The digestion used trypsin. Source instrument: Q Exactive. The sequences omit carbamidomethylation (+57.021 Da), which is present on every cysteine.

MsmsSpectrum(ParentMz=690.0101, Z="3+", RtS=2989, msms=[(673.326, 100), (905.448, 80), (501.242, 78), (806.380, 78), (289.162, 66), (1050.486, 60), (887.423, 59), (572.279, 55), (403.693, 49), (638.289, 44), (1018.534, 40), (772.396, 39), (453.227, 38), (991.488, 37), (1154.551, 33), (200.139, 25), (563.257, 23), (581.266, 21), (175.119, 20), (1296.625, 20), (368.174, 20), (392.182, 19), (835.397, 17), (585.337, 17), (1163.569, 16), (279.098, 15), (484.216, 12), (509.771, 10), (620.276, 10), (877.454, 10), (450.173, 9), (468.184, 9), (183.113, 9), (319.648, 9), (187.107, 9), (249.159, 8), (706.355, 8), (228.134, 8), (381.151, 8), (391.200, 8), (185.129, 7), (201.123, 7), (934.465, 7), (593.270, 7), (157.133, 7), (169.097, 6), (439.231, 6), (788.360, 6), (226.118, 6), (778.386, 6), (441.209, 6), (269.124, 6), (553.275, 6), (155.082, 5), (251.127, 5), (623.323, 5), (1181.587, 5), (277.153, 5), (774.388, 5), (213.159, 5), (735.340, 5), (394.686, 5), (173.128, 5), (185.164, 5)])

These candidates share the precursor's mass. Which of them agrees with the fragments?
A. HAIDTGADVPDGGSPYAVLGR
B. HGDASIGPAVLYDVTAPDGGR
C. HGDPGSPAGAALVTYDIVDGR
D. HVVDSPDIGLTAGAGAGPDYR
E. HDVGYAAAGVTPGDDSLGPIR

B, peptide HGDASIGPAVLYDVTAPDGGR.

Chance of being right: 99%
Fragment ions:
673.326 y(7)
905.448 b(10)
501.242 y(5)
806.380 b(9)
289.162 y(3)
1050.486 y(10)
887.423 y(9)
572.279 y(6)
403.693 b(9)++
638.289 b(7)
1018.534 b(11)
772.396 y(8)
453.227 b(10)++
563.257 b(6)-H2O
581.266 b(6)
175.119 y(1)
1296.625 b(13)
368.174 b(8)++
392.182 internal LYD
1163.569 y(11)
279.098 internal YD
484.216 y(5)-NH3
509.771 b(11)++
620.276 b(7)-H2O
877.454 a(10)
450.173 b(5)-H2O
468.184 b(5)
183.113 internal SI-H2O
319.648 b(7)++
249.159 internal LY-CO
381.151 b(4)
201.123 internal SI
169.097 internal PA
226.118 internal GPA
778.386 a(9)
553.275 a(6)
155.082 internal GP
251.127 y(5)++
1181.587 b(12)
277.153 internal LY
213.159 internal VL
735.340 b(8)
394.686 b(9)-H2O++
173.128 internal SI-CO
185.164 internal VL-CO